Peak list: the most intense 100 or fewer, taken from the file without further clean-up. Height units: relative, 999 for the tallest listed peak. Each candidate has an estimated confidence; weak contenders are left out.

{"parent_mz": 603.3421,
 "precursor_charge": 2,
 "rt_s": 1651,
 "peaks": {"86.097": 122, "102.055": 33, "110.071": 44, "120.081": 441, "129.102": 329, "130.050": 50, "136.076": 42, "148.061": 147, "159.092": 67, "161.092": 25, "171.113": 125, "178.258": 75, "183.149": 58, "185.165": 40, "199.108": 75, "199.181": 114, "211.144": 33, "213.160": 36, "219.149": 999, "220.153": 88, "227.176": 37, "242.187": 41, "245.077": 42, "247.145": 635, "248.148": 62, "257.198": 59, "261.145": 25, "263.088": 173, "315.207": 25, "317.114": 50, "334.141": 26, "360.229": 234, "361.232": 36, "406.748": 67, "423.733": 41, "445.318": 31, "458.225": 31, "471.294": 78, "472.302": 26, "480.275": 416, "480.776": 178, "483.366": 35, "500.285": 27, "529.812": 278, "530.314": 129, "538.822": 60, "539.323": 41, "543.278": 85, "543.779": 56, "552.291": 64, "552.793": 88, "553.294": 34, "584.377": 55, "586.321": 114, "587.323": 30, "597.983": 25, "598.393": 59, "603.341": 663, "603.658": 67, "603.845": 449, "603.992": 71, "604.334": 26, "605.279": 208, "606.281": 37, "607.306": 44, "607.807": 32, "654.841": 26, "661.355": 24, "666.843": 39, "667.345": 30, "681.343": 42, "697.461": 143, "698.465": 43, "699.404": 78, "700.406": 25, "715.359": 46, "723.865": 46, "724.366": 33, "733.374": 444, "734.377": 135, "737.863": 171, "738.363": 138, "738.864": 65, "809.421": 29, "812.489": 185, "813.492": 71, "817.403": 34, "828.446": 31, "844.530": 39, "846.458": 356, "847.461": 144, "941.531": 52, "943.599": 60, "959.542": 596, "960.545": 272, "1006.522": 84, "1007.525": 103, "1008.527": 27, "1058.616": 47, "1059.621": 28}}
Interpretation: FVLIKKDVDE
Match probability: 99%
Elemental formula: C56H92N12O17; Calculated mass: 1204.6703 Da; Precursor mass error: -0.6 ppm; Backbone bonds with an ion: 7 of 9; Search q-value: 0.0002; Source protein: Keratin, type II cytoskeletal 8 (KRT8, P05787); Position in protein: 193-202; Organism: Homo sapiens; Measured neutral mass: 1204.670 Da
Explained peaks: a2 219.149, p^2 603.341, b2 247.145, y8 959.542, p^2 13C 603.845, y6 733.374, Imm-F 120.081, y8^2 480.275, y7 846.458, b9^2 529.812, y8 13C 960.545, b3 360.229, y5 605.279, y8^2 13C 480.776, y2 263.088, y1 148.061, y7 13C 847.461, y6 13C 734.377, b9^2 13C 530.314, Imm-L/I 86.097, internal-LI-28 199.181, a2 13C 220.153, internal-KKDV 471.294, b2 13C 248.148, b8 943.599, internal-KK 257.198, b5-17 584.377, y8-18 941.531, y1-18 130.050, y6-18 715.359, y2-18 245.077, y7^2 423.733, internal-IK 242.187, internal-VL-28 185.165, b7 844.530, y5 13C 606.281, internal-LI 227.176, internal-VL 213.160, b3 13C 361.232, internal-LIKK 483.366, Imm-E 102.055, internal-KDVD 458.225, y7-18 828.446, internal-KKDV 13C 472.302

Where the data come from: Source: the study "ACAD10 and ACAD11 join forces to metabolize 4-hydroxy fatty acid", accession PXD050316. Sample organism: Homo sapiens. Recorded for this sample: material: cell lysate affinity pull-down; extract: anti-HA pull-down. Proteins were cut into peptides with Glu-C. Instrument = Orbitrap Fusion Lumos; fragmentation = HCD.